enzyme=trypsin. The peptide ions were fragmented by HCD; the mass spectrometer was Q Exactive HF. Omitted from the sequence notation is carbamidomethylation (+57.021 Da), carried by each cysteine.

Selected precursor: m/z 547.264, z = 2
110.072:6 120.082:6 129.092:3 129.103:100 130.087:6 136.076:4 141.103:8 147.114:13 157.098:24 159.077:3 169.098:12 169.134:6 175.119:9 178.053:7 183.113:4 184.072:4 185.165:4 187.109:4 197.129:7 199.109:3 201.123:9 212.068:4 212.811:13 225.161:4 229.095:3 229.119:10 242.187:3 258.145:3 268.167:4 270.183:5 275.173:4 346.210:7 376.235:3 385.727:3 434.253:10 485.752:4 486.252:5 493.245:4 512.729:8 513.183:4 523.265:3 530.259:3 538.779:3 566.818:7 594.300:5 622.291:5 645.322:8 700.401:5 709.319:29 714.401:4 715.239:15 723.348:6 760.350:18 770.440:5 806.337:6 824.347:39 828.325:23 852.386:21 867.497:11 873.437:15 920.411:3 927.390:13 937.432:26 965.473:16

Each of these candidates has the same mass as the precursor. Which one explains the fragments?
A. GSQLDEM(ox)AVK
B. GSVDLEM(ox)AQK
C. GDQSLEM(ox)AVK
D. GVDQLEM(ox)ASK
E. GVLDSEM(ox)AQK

Option E. Matched b and y fragment ions: 1 for A, 5 for B, 1 for C, 3 for D and 10 for E.

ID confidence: very high, 99%
Explained peaks: y1 at 147.114, y2 at 275.173, y3 at 346.210, y4 at 493.245, y5 at 622.291, y6 at 709.319, y7 at 824.347, y8 at 937.432, b2 at 157.098, b3 at 270.183, y1-NH3 at 130.087, y2-NH3 at 258.145, y6-CH4SO at 645.322, y7-CH4SO at 760.350, y7-H2O at 806.337, y8-CH4SO at 873.437, y8-NH3 at 920.411, a2 at 129.103, a3 at 242.187, internal-LD-CO at 201.123, internal-LD at 229.119